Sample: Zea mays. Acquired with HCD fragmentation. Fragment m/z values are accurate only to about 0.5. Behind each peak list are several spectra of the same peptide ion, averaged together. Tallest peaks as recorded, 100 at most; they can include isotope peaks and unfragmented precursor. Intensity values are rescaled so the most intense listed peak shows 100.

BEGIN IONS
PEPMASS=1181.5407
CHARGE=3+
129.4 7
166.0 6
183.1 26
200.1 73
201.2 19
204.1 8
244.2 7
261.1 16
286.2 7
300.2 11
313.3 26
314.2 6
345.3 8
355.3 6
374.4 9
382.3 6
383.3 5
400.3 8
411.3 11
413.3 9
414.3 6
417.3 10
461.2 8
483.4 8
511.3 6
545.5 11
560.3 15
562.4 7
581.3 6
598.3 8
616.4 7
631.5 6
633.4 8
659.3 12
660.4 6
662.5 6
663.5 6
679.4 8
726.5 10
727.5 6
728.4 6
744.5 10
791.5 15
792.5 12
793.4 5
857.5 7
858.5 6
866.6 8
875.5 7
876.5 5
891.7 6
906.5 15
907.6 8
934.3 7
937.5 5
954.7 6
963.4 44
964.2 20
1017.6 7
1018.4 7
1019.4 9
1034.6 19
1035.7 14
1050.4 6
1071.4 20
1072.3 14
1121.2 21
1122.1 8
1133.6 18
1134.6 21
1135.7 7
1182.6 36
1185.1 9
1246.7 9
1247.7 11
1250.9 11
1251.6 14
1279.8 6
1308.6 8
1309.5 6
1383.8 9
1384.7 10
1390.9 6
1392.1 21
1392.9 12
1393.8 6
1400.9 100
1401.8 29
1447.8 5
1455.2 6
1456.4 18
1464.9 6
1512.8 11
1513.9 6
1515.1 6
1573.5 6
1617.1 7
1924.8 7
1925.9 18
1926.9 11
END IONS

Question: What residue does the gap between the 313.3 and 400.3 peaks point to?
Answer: A residue mass of 87.0, that of serine (S), matches the observed gap of 87.0.

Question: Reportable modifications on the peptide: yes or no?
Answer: Modifications to report: none.

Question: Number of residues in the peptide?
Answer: The peptide has 33 residues.

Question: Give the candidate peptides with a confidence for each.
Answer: AQLSTDQPSDMEVSEPSLDEHLVQDENSSLGGK
ID confidence: 99%
Competing matches: none in contention

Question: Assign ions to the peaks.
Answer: y2 = 204.1; y3 = 261.1; y4 = 374.4; y5 = 461.2; y7 = 662.5; y8 = 791.5; y9 = 906.5; y10 = 1034.6; y11 = 1133.6; y12 = 1246.7; y13 = 1383.8; y14 = 1512.8; y18²⁺ = 963.4; y22²⁺ = 1185.1; y23²⁺ = 1250.9; b2 = 200.1; b3 = 313.3; b4 = 400.3; b6 = 616.4; b7 = 744.5; y3-NH3 = 244.2; y10-NH3 = 1017.6; b2-NH3 = 183.1; b4-H2O = 382.3; b5-H2O = 483.4; b6-H2O = 598.3; b7-H2O = 726.5; b13-H2O = 1384.7; y20²⁺ or b20-H2O²⁺ = 1071.4; y9+i = 907.6; y10+i = 1035.7; y14+i = 1513.9

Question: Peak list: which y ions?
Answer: y2, y3, y4, y5, y7, y8, y9, y10, y11, y12, y13, y14, y18, y22 and y23.